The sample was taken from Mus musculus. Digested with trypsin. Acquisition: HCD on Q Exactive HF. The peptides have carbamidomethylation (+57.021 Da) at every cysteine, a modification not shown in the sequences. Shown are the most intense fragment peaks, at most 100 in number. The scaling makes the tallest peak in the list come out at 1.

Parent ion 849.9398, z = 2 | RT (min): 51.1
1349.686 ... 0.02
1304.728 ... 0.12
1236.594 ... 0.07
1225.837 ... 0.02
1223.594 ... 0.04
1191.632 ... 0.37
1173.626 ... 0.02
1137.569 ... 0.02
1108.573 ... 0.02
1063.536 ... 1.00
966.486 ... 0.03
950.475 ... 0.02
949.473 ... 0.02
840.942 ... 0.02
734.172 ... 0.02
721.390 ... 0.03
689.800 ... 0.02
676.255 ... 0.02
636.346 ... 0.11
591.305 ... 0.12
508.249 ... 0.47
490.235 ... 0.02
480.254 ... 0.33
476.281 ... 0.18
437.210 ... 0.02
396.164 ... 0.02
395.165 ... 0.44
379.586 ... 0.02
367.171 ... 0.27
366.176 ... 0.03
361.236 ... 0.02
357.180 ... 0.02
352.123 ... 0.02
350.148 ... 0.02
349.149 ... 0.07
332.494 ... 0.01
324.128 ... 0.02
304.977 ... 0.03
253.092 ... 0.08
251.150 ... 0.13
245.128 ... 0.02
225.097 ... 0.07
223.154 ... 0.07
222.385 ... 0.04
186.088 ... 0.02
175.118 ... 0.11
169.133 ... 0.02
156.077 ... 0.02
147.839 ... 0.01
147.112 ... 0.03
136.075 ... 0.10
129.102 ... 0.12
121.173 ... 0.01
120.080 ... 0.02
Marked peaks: F immonium 120.08 | y1 175.12 | int HL-CO 223.15 | int DH-CO 225.10 | int PF 245.13 | int HL 251.15 | int DH 253.09 | int ADH 324.13 | int DHL 366.18 | a4 367.17 | b4 395.17 | int ADHL 437.21 | y4 476.28 | a5 480.25 | b5-H2O 490.24 | b5 508.25 | y5 591.31 | b6 636.35 | y12^2+ 721.39 | precursor-H2O^2+ 840.94 | y8 966.49 | y9 1063.54 | b10 1108.57 | y10-H2O 1173.63 | y10 1191.63 | b11 1223.59
Call: AADHLKPFLDDSTLR - high
Modified residues: none | Monoisotopic mass: 1697.8737 Da | Matched intensity: 81% | Cleavages seen: 8 of 14 | Protein: U4/U6 small nuclear ribonucleoprotein Prp3 (Prpf3, Q922U1) | Protein positions: 47-61 | Protein's organism: Mus musculus | Residues the ladder does not order: A1-D3, F8-D10, S12-L14